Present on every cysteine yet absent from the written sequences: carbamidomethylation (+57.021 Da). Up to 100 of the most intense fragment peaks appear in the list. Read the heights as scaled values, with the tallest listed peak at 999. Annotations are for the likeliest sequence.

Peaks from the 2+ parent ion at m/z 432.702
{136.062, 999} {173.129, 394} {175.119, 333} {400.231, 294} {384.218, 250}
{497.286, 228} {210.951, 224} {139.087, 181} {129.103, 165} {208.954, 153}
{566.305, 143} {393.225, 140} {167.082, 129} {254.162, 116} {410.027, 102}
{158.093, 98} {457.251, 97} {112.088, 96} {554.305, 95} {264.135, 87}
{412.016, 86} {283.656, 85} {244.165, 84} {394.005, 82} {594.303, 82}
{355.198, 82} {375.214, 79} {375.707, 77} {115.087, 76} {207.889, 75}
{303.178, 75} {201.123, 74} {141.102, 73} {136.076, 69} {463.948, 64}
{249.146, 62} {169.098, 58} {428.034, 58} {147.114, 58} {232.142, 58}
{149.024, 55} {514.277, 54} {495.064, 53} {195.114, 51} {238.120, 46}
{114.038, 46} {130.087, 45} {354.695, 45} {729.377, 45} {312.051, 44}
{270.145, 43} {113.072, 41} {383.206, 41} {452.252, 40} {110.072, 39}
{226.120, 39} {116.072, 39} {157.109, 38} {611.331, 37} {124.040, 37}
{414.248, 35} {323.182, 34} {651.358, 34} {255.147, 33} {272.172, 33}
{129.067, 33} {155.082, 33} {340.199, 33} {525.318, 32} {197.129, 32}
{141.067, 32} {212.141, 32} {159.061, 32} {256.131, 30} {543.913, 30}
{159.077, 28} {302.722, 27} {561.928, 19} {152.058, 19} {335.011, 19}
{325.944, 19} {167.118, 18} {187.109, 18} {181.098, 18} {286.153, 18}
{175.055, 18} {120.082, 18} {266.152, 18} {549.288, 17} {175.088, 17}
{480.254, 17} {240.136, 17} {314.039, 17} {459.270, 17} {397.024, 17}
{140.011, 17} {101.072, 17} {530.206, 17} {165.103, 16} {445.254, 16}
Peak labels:
y1 +R	175.119
y2 +Q	303.178
y3 +P	400.231
y4 +P	497.286
y4^2+	249.146
b2 +SL	201.123
y1-18	157.109
y1-17	158.093
y2-17	286.153
y3-17	383.206
y4-17	480.254
y5-98	566.305
y5-98^2+	283.656
y6-98^2+	340.199
b3-98	270.145
a2	173.129
Imm-Q	101.072
Imm-R-17	112.088
Likeliest peptide: SLS[+79.9663]PPQR
Match confidence: confident
Modifications: phosphorylation on S3; Theoretical neutral mass: 863.3902 Da; Share of listed intensity explained: 27%; Bond coverage: 5 of 6; Observed mass: 863.389 Da; Order not shown by the fragments: S1-L2

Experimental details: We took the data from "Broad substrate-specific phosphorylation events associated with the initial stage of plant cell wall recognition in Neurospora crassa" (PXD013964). This sample is of Neurospora crassa origin. Recorded for this sample: strain: FGSC 2489; genotype: wild type; medium: Vogel's salts, pre-grown on 2% sucrose; treatment: D-xylose; dose: 2 mM; time: 2 minute; extract: IMAC phosphopeptide enrichment. Measurements were performed with Q Exactive as the instrument.